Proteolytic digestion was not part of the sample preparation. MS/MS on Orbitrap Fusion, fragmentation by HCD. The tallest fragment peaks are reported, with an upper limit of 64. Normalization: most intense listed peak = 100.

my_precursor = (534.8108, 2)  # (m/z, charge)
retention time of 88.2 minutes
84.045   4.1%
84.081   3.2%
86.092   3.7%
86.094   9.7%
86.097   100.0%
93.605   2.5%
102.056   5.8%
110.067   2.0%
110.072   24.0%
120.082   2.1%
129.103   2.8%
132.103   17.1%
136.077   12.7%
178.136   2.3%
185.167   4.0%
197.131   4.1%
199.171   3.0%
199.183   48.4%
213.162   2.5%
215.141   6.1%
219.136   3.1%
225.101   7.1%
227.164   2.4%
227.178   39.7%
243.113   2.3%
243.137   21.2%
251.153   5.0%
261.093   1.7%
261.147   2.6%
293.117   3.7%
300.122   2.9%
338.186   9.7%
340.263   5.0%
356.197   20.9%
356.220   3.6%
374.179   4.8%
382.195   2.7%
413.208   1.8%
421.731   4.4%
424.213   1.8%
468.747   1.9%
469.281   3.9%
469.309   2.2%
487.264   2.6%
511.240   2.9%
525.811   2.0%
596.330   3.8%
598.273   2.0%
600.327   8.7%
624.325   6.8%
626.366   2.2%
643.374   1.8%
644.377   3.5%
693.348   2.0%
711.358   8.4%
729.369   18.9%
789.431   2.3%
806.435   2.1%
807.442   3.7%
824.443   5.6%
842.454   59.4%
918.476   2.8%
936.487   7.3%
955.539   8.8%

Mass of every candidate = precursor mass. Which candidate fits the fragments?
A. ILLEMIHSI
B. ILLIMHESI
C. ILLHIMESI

The answer is A, ILLEMIHSI. Count the b and y ions that match: 12 for A, 8 for B and 8 for C.

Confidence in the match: very strong
Assigned peaks: 84.045 = immonium E-H2O, 86.097 = immonium L/I, 102.056 = immonium E, 110.072 = immonium H, 132.103 = y1+, 199.183 = a2+, 215.141 = internal-LE-CO, 219.136 = y2+, 225.101 = internal-HS, 227.178 = b2+, 243.137 = internal-LE, 251.153 = internal-IH, 261.093 = internal-EM, 338.186 = y3-H2O+, 340.263 = b3+, 356.197 = y3+, 356.220 = internal-LLE, 374.179 = internal-LEM, 382.195 = internal-MIH, 421.731 = y7++, 469.281 = y4+, 469.309 = b4+, 487.264 = internal-LLEM, 511.240 = internal-EMIH, 525.811 = precursor-H2O++, 600.327 = y5+, 711.358 = y6-H2O+, 729.369 = y6+, 824.443 = y7-H2O+, 842.454 = y7+, 955.539 = y8+